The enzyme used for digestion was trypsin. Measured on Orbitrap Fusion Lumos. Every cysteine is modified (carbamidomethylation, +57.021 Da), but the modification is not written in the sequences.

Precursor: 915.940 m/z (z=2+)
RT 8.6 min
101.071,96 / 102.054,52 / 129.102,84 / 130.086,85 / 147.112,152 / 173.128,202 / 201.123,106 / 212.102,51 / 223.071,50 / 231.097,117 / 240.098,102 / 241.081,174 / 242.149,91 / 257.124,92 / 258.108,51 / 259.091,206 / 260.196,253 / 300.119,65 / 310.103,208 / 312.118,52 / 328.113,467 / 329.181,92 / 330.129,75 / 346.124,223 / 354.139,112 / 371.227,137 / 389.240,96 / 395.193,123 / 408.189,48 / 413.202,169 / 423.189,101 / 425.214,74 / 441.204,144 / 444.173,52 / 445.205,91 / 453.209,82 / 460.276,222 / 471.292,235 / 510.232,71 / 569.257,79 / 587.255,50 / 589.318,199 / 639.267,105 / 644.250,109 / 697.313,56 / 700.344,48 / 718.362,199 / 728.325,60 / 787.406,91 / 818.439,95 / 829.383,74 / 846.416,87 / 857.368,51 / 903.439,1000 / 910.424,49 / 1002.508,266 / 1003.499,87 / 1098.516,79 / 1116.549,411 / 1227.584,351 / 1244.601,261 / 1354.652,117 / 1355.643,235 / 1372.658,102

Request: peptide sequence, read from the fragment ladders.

From precursor m/z 915.940 and charge 2+, the neutral mass comes to 1829.865 Da.

y ladder from the C-terminus, baseline water + proton = 19.018:
y1 147.112: +128.094 = K
y2 260.196: +113.084 = L/I
y3 389.240: +129.044 = E
y4 460.276: +71.036 = A
y5 589.318: +129.042 = E
y6 718.362: +129.044 = E
y7 846.416: +128.054 = Q
y8 903.439: +57.023 = G
y9 1002.508: +99.069 = V
y10 1116.549: +114.041 = N
y11 1244.601: +128.052 = Q
y12 1372.658: +128.057 = Q
Delta mass, final y ion to intact peptide (MH+): 458.21 = an open gap

Stepping through the b ions from the N-terminus, beginning from a proton (1.007):
b2 259.091: +258.084 = a mass that would fit E + E
b3 346.124: +87.033 = S

From b 346.124, y 1372.658 and the neutral mass: 113.10 = L/I

What the steps support is [258.084 Da]SLQQNVGQEEAELK; they leave the rest open. I and L are not distinguished.

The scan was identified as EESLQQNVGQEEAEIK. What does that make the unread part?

Gap 258.084 -> EE (258.085)
Total: 1829.864 Da calculated, 1829.865 Da from the precursor.

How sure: secure
Assignments: 147.112 [y1] | 260.196 [y2] | 389.240 [y3] | 460.276 [y4] | 589.318 [y5] | 718.362 [y6] | 846.416 [y7] | 903.439 [y8] | 1002.508 [y9] | 1116.549 [y10] | 1244.601 [y11] | 1372.658 [y12] | 259.091 [b2] | 346.124 [b3] | 129.102 [y1-H2O] | 130.086 [y1-NH3] | 371.227 [y3-H2O] | 700.344 [y6-H2O] | 1227.584 [y11-NH3] | 1354.652 [y12-H2O] | 1355.643 [y12-NH3] | 241.081 [b2-H2O] | 328.113 [b3-H2O] | 569.257 [b5-H2O] | 697.313 [b6-H2O] | 910.424 [b8-H2O] | 102.054 [a1] | 231.097 [a2] | 173.128 [int(SL-CO)] | 201.123 [int(SL)] | 240.098 [int(QE-H2O)] | 242.149 [int(LQ)] | 257.124 [int(QQ)] | 258.108 [int(QE)] | 312.118 [int(EEA-H2O)] | 329.181 [int(SLQ)] | 330.129 [int(EEA)] | 444.173 [int(GQEE)] | 101.071 [Imm-Q]